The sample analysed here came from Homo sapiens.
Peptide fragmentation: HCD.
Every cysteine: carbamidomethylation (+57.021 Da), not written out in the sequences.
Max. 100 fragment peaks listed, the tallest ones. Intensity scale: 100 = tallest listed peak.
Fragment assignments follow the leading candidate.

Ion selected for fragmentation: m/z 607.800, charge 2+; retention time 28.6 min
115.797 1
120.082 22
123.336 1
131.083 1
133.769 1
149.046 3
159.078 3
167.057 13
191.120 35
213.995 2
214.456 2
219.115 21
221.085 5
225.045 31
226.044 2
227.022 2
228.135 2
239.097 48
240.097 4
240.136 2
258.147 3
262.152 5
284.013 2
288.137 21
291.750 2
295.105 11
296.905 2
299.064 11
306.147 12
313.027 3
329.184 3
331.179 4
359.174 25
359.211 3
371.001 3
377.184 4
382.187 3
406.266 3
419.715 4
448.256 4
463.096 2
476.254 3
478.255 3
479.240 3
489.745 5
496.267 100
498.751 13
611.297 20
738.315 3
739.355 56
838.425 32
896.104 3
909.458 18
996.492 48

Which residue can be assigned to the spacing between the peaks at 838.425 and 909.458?
Observed 71.033, residue mass 71.037, matched to alanine (A).

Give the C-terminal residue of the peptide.
Arginine (R).

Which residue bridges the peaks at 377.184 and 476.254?
It works out to 99.070, which fits valine (V) (residue mass 99.068).

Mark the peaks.
120.082 immonium F, 131.083 int(SA-CO), 159.078 int(SA), 191.120 a2, 219.115 b2, 228.135 int(VQ), 240.136 int(SAV-H2O), 258.147 int(SAV), 262.152 y2, 288.137 b3-H2O, 306.147 b3, 359.174 b4-H2O, 377.184 b4, 382.187 y3-NH3, 419.715 y7²⁺, 448.256 a5, 476.254 b5, 478.255 y4-H2O, 479.240 y4-NH3, 489.745 y9-H2O²⁺, 496.267 y4, 498.751 y9²⁺, 611.297 y5, 739.355 y6, 838.425 y7, 909.458 y8, 996.492 y9

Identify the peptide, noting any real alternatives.
1. AFSAVQDPHSR (prob. 0.90)